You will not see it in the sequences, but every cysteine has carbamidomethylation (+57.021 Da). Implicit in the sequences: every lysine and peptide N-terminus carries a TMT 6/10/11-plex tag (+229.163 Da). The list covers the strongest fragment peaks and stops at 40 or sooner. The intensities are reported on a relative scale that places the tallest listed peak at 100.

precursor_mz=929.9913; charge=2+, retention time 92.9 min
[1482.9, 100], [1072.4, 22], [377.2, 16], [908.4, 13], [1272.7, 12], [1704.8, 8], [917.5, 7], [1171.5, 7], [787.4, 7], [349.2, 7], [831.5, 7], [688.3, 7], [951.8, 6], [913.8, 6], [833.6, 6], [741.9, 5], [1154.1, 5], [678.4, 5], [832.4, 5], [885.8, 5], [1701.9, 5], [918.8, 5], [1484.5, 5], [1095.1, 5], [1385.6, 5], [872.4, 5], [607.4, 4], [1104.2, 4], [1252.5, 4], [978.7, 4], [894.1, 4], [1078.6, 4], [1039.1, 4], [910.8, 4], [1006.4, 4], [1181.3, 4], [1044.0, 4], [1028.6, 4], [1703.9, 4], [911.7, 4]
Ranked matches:
* FPITVFCSAPTAYR	0.99
Modified residues: only the fixed ones
Elemental formula: C84[13C]4H132N19[15N]O22S
Calculated mass: 1857.9650 Da
Mass error: +1.6 ppm
Bonds covered: 7 of 13
Protein match: Acyl-coenzyme A synthetase ACSM3, mitochondrial (Acsm3, Q3UNX5)
Species: Mus musculus
Observed mass: 1857.968 Da
Stretches of unproven order: F6-S8, P10-R14
Ions assigned: 1482.9 is y13+, 1072.4 is y9+, 377.2 is b1+, 908.4 is y8-NH3+, 1272.7 is y11+, 1171.5 is y10+, 787.4 is b5+, 349.2 is a1+, 688.3 is b4+, 741.9 is y13++, 678.4 is y6+, 1385.6 is y12+, 607.4 is y5+, 1252.5 is b9+

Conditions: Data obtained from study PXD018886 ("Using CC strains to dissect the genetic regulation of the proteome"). Organism(s): Mus musculus. Sample conditions: material: liver; strain: Collaborative Cross inbred strains (mixed); mixed: 10 Collaborative Cross mice of both sexes plus pooled reference channel. The sample was digested using trypsin. Data were collected with CID fragmentation on Orbitrap Fusion Lumos. The fragment scans are low resolution (about ±0.5 m/z).